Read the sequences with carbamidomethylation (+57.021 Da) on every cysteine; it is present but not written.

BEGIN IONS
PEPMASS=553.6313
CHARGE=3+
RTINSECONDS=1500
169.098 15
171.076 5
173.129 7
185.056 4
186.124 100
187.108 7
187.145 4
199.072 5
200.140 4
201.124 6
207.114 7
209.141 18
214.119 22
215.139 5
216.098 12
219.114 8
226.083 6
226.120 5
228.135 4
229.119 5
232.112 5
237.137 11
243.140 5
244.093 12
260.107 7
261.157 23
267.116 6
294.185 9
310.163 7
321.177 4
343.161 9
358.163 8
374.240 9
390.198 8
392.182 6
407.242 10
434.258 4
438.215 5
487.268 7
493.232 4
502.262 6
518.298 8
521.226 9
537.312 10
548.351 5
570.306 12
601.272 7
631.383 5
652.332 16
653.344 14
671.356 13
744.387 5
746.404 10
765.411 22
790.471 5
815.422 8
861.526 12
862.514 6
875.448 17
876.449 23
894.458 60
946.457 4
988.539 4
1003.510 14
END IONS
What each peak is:
390.20: y3
518.30: y4
631.38: y5
746.40: y6
875.45: y7
988.54: y8
237.14: b2
407.24: b4
570.31: b5
671.36: b6
653.34: b6-H2O
209.14: a2
Match: HVGIYTIEDIKNEK
Certainty: high
Runners-up: none in contention
Chemical formula: C74H119N19O24 | Monoisotopic mass: 1657.8675 Da | Error: +2.7 ppm | Bond coverage: 9 of 13 | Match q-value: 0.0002 | Order not shown by the fragments: H1-V2, G3-I4, N12-K14
Probably co-isolated: NVELDYINK (2+, m/z 554.29): b2 214.12, y2 261.16, b3 343.16, y3 374.24, y5 652.33, y7 894.46

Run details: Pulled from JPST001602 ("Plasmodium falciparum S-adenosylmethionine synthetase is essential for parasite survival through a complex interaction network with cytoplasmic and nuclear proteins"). Sample conditions: organism: Plasmodium falciparum; strain: NF54; extract: streptavidin pull-down of biotinylated proteins; method: nanoLC-MS/MS Orbitrap Exploris 480 DDA positive mode. For digestion, trypsin was used. Dissociation method: HCD.